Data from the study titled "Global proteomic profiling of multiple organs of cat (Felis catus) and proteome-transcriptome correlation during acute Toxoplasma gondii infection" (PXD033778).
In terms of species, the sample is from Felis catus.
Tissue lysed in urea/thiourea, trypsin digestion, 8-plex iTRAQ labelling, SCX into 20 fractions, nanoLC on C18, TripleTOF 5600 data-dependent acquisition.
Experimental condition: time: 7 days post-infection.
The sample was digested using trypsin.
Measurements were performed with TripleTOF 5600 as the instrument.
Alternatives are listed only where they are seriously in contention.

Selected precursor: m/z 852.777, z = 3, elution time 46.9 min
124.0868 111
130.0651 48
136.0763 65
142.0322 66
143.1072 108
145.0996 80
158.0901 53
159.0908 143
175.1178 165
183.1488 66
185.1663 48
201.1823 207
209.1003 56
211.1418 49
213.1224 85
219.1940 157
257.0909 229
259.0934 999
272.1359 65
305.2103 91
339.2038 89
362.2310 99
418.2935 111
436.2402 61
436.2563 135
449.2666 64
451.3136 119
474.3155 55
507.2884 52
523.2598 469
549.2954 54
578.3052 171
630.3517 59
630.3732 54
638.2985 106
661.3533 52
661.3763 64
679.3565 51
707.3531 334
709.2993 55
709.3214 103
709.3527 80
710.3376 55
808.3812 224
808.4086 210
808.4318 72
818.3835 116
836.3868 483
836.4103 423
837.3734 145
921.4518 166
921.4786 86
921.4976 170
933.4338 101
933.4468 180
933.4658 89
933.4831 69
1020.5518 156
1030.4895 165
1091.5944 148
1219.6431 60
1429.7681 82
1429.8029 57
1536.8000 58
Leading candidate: [iTRAQ8plex]-GSEEEPPPPLQAVLVADSFNR
Certainty: firm
Backbone bonds with an ion: 17 of 20 | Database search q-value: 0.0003 | Protein: Translation initiation factor eIF2B subunit epsilon (EIF2B5, A0ABI7ZZH3) | Protein positions: 34-54 | Organism: Felis catus
Peak labels:
124.0868 111 ?
130.0651 48 ?
136.0763 65 ?
142.0322 66 ?
143.1072 108 ?
145.0996 80 ?
158.0901 53 y1-NH3
159.0908 143 ?
175.1178 165 y1
183.1488 66 ?
185.1663 48 ?
201.1823 207 ?
209.1003 56 ?
211.1418 49 ?
213.1224 85 ?
219.1940 157 ?
257.0909 229 ?
259.0934 999 ?
272.1359 65 y2-NH3
305.2103 91 cleaved tag
339.2038 89 PLQ internal
362.2310 99 b1
418.2935 111 ?
436.2402 61 ?
436.2563 135 PPLQ internal
449.2666 64 b2
451.3136 119 ?
474.3155 55 ?
507.2884 52 PPLQA internal
523.2598 469 y4
549.2954 54 ?
578.3052 171 b3
630.3517 59 ?
630.3732 54 ?
638.2985 106 y5
661.3533 52 ?
661.3763 64 ?
679.3565 51 a4
707.3531 334 b4
709.2993 55 ?
709.3214 103 y6
709.3527 80 ?
710.3376 55 ?
808.3812 224 y7
808.4086 210 ?
808.4318 72 ?
818.3835 116 b5-H2O
836.3868 483 b5
836.4103 423 ?
837.3734 145 ?
921.4518 166 ?
921.4786 86 y8
921.4976 170 ?
933.4338 101 ?
933.4468 180 b6
933.4658 89 ?
933.4831 69 ?
1020.5518 156 y9
1030.4895 165 b7
1091.5944 148 y10
1219.6431 60 y11
1429.7681 82 y13
1429.8029 57 ?
1536.8000 58 b12